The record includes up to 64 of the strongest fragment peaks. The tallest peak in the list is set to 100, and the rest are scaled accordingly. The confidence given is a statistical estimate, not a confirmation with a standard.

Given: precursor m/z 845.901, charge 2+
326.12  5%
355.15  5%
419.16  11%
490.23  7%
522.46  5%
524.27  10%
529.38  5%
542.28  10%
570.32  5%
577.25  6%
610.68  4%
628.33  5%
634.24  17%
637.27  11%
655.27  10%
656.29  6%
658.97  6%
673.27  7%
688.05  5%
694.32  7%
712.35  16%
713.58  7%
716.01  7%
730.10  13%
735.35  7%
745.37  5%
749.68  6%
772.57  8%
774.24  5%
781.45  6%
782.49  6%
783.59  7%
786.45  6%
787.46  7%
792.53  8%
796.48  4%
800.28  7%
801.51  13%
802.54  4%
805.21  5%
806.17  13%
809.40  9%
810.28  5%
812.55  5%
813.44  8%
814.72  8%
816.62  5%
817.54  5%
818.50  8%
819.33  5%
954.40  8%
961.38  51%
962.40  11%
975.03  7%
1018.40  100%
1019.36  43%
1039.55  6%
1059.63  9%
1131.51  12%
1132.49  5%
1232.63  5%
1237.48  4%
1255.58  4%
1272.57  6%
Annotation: 326.12 b3-18; 419.16 y3; 490.23 y4; 542.28 b5-18; 577.25 y5; 634.24 y6; 655.27 b6-18; 673.27 b6; 712.35 b7-18; 735.35 y7; 781.45 y15(2+); 809.40 b8-18; 810.28 b8-18 isotope; 961.38 y9; 962.40 y9 isotope; 1018.40 y10; 1019.36 y10 isotope; 1131.51 y11; 1132.49 y11 isotope; 1232.63 y12; 1272.57 b13
Potential peptides:
* ELTDTLGPETGSAPM[Oxidation]R 99%
Molecular formula: C69H115N19O28S | Theoretical neutral mass: 1689.7880 Da | Explained intensity: 55% | Backbone bonds with an ion: 10 of 15 | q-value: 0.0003 | Precursor neutral mass: 1689.787 Da

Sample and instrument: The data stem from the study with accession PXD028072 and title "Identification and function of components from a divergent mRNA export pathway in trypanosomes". Taxon: Trypanosoma cruzi Dm28c. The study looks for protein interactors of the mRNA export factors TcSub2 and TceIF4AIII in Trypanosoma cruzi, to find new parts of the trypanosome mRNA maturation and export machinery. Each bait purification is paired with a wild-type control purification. Recorded for this sample: strain: Dm28c; genotype: wild type. Protease: trypsin. Spectra from LTQ Orbitrap XL ETD. MS2 resolution: low (0.5 m/z tolerance).